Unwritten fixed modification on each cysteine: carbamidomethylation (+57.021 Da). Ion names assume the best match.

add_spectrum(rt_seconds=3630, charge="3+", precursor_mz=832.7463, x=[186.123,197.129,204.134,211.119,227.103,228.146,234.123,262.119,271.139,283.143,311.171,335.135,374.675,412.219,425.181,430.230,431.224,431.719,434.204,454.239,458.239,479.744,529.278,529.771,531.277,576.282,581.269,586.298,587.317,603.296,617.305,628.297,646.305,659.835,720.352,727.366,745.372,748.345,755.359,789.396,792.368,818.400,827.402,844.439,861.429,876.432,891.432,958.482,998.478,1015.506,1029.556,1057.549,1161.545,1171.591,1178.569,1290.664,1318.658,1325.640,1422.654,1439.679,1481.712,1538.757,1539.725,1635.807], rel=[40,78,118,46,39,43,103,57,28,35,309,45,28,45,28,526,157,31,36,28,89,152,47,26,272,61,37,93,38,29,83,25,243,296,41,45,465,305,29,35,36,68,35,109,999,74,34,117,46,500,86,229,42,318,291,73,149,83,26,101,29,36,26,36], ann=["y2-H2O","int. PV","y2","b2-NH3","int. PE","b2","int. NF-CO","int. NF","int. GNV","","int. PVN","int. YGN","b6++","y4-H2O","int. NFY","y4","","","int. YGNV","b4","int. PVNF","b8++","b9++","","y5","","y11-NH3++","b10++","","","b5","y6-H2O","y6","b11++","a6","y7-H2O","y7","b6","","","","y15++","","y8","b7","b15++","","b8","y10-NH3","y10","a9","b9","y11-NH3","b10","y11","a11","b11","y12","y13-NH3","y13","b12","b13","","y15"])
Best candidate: ARPEYMLPVNFYGNVVDTPEGK, 99%
Monoisotopic mass: 2495.2155 Da
Intensity explained: 93%
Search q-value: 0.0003
Protein: Alpha-1,4 glucan phosphorylase (PSYICH_LOCUS817, A0A9P0CIF6)
Order not fixed by the main ion series: A1-R2, P3-E4, P19-E20, G21-K22

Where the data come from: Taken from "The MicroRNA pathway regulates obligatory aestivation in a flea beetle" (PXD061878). The biological source of the sample is Psylliodes chrysocephalus. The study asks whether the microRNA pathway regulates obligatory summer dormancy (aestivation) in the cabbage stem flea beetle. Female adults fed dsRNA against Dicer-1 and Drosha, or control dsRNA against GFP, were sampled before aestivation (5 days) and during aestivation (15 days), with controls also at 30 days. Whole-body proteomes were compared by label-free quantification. Sample details: material: whole body, adult females (pool of 4). Digestion was done with trypsin. Precursors were fragmented using HCD; instrument: Q Exactive.